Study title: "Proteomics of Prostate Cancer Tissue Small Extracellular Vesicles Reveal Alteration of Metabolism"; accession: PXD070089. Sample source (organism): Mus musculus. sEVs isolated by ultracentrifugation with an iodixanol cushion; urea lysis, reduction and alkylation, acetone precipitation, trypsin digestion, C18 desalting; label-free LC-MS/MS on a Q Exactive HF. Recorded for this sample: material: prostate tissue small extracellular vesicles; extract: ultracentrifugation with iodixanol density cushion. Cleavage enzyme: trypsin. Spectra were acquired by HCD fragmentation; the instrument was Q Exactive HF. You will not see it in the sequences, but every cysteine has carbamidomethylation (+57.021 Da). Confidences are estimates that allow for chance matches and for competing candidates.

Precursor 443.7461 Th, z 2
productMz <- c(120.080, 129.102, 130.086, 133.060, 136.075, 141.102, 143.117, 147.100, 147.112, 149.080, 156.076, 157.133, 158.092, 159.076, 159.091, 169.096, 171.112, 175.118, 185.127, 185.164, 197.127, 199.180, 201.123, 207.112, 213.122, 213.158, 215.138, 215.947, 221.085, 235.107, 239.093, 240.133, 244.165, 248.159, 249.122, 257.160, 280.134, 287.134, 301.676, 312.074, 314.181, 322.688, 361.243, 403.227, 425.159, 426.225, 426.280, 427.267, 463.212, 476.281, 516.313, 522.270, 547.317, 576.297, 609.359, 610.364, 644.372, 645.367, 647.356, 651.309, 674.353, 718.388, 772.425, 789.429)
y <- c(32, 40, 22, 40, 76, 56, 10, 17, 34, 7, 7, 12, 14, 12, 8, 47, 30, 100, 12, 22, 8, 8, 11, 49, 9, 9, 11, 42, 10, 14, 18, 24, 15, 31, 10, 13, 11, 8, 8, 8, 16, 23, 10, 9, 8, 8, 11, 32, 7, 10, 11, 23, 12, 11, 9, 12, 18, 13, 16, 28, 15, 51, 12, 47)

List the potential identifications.
  PAAMLVER - 0.99

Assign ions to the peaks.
{"y1": 175.118, "y3": 403.227, "y4": 516.313, "y5": 647.356, "y6": 718.388, "y7": 789.429, "b2": 169.096, "b3": 240.133, "y1-NH3": 158.092, "y2-NH3": 287.134, "a2": 141.102}

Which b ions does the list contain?
b2 and b3.

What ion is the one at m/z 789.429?
Assignment for m/z 789.429: y7, i.e. the last 7 residues (AAMLVER), charge 1+.

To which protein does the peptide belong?
Laminin subunit beta-2 (Lamb2, Q61292), residues 160 to 167.